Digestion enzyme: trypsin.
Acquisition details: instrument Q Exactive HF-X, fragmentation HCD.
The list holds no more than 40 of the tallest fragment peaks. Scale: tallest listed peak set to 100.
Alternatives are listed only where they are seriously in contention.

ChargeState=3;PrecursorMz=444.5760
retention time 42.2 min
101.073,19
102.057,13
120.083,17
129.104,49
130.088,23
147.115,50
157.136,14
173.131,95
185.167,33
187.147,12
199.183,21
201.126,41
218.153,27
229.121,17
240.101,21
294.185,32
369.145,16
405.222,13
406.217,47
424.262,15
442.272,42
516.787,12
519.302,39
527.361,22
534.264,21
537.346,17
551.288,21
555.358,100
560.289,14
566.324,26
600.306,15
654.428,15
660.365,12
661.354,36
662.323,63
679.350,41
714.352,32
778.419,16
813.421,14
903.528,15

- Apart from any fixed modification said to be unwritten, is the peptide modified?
  Nope.

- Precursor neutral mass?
  It comes to 1330.706 Da, via (m/z − 1.00728) × 3.

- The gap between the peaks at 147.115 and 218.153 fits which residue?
  The separation is 71.038, consistent with alanine (A) at residue mass 71.037.

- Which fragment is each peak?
  y1 at 147.115 | y2 at 218.153 | y4 at 406.217 | y5 at 519.302 | b6 at 600.306 | b7 at 714.352 | b8 at 813.421 | y1-H2O at 129.104 | y1-NH3 at 130.088 | y2-NH3 at 201.126 | imm(E) at 102.057

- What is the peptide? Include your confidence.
  KGLDGENVLGMAK [secure, 99%]
Looks chimeric with: KALEIVQQEFK/3 at m/z 444.93, with y2 at 294.185 | b4 at 442.272 | y4 at 551.288 | b5 at 555.358 | b6 at 654.428 | y5 at 679.350 | y6 at 778.419